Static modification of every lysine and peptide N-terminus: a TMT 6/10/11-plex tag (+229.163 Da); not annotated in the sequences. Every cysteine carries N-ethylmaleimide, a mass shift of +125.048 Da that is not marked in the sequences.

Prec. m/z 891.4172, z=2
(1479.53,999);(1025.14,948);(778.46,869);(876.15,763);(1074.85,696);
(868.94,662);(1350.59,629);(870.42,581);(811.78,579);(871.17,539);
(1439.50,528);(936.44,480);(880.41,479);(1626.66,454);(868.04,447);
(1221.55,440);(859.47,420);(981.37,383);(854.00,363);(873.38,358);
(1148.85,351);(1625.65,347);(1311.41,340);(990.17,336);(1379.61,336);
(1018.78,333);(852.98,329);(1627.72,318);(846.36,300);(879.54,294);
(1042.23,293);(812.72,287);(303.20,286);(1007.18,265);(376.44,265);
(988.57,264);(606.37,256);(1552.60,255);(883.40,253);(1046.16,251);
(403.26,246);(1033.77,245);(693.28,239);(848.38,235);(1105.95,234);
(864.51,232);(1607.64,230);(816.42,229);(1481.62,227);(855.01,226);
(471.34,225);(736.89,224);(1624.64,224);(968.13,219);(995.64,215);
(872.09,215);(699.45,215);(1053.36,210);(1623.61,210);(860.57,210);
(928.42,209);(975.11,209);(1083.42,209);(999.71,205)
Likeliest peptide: IQCFCFEEQR
Est. probability: 99%
Modifications: only the fixed ones
Calculated monoisotopic mass: 1780.8116 Da
Precursor mass error: +4.6 ppm
Species: Mus musculus
Measured neutral mass: 1780.820 Da
Peak annotations:
(1479.53,999) b8;(1025.14,948) none;(778.46,869) none;(876.15,763) none;(1074.85,696) none;
(868.94,662) none;(1350.59,629) b7;(870.42,581) none;(811.78,579) none;(871.17,539) none;
(1439.50,528) y9;(936.44,480) y6;(880.41,479) none;(1626.66,454) none;(868.04,447) none;
(1221.55,440) b6;(859.47,420) none;(981.37,383) none;(854.00,363) none;(873.38,358) none;
(1148.85,351) none;(1625.65,347) none;(1311.41,340) y8;(990.17,336) none;(1379.61,336) none;
(1018.78,333) none;(852.98,329) none;(1627.72,318) none;(846.36,300) b4;(879.54,294) none;
(1042.23,293) none;(812.72,287) none;(303.20,286) y2;(1007.18,265) none;(376.44,265) none;
(988.57,264) none;(606.37,256) none;(1552.60,255) none;(883.40,253) none;(1046.16,251) none;
(403.26,246) none;(1033.77,245) none;(693.28,239) none;(848.38,235) none;(1105.95,234) none;
(864.51,232) none;(1607.64,230) b9;(816.42,229) none;(1481.62,227) none;(855.01,226) none;
(471.34,225) b2;(736.89,224) none;(1624.64,224) none;(968.13,219) none;(995.64,215) none;
(872.09,215) none;(699.45,215) b3;(1053.36,210) none;(1623.61,210) none;(860.57,210) none;
(928.42,209) none;(975.11,209) none;(1083.42,209) y7;(999.71,205) none

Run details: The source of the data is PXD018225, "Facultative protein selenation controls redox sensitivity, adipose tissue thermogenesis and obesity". Sample species: Mus musculus. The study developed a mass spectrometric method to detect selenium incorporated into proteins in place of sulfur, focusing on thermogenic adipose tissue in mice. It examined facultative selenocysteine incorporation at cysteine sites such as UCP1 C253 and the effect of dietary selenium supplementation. The proteins underwent trypsin digestion. Instrument: LTQ Orbitrap Velos; fragmentation: CID. The fragment scans are low resolution (about ±0.5 m/z).